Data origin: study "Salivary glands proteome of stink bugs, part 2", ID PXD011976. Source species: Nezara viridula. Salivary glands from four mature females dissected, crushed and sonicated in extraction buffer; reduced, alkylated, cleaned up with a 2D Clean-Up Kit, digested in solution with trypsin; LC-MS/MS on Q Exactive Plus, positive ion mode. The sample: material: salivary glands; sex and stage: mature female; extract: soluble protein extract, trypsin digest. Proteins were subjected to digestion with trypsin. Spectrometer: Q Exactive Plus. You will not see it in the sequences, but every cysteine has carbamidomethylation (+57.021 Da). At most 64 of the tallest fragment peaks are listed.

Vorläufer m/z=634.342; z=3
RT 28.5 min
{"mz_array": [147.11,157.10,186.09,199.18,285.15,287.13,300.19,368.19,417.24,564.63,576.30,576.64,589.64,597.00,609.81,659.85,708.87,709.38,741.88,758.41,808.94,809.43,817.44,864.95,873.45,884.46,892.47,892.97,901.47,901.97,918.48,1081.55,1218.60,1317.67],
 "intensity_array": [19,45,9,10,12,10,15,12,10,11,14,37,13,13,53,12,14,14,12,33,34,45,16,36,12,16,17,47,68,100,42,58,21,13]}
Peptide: VGQTVVVHYTGTLENGVK
Est. probability: 0.99
Modified residues: none; Molecular formula: C84H137N23O27; Theoretical neutral mass: 1900.0054 Da; Share of listed intensity explained: 78%; Bonds covered: 12 of 17; Protein match: peptidylprolyl isomerase (NEZAVI_LOCUS4602, A0A9P0E877); Protein's organism: Nezara viridula; Order taken from the database: G11-E14, N15-V17
Marked peaks:
ion	m/z
y1 +K	147.11
y4 +NGV	417.24
y8	817.44
y9 +T	918.48
y10 +Y	1081.55
y11 +H	1218.60
y11++	609.81
y12 +V	1317.67
y13++ +V	708.87
y14++ +V	758.41
y15++ +T	808.94
y17++ +GQ	901.47
b2 +VG	157.10
b3 +Q	285.15
y17-H2O++	892.47
y17-NH3++	892.97
b4-H2O	368.19
internal GQ	186.09
internal GQT	287.13
internal TVV	300.19
y15++ 13C	809.43
y17++ 13C	901.97